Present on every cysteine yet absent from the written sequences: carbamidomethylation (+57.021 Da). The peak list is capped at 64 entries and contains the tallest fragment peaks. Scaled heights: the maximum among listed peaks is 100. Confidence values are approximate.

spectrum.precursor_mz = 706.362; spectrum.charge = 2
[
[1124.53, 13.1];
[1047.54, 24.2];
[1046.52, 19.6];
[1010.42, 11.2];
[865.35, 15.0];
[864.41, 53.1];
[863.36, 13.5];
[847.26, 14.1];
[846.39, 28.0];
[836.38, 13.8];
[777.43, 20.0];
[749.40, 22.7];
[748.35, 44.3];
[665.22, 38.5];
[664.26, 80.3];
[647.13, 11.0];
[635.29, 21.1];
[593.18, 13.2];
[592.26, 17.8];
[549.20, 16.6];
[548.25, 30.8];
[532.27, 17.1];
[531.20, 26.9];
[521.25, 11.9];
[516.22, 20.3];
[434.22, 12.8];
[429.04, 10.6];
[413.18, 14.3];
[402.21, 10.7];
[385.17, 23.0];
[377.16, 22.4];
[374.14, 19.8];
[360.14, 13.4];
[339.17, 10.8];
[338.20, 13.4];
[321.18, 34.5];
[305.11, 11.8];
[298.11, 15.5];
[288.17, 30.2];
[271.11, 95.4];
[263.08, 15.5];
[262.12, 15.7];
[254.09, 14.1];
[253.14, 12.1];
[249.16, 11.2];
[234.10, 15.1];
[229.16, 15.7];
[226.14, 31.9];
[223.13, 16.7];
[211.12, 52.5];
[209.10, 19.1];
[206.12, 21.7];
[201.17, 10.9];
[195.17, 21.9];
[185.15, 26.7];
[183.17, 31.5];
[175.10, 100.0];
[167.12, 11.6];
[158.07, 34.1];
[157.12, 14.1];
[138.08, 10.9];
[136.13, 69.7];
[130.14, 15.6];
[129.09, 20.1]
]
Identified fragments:
136.13,immonium Y
157.12,y1-H2O
158.07,y1-NH3
175.10,y1
271.11,b2-NH3
288.17,b2
338.20,y2
374.14,a3
385.17,b3-NH3
402.21,b3
434.22,y3-NH3
521.25,a4
531.20,b4-H2O
548.25,y4
549.20,b4
635.29,y5
664.26,b5
665.22,b5 iso1
748.35,y6
749.40,y6 iso1
777.43,b6
836.38,a7
846.39,b7-H2O or y7-NH3
863.36,y7
864.41,b7
865.35,b7 iso1
1010.42,y8
1046.52,a9
1124.53,y9
Sequence: MRNFDLSPLYR (0.99)
Theoretical neutral mass: 1410.7078 Da
Intensity explained: 58%
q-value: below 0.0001
From protein: Small heat shock protein IbpA (ibpA, P0C055)
Location: 1-11
Precursor neutral mass: 1410.709 Da
Residues whose order the peaks leave open: M1-R2, P8-L9

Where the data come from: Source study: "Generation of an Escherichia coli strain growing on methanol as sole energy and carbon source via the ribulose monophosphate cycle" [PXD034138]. Species: Escherichia coli. Sample conditions: material: cells. The protease here was trypsin. Spectra were acquired on Orbitrap Fusion Lumos. The fragment scans are low resolution (about ±0.5 m/z).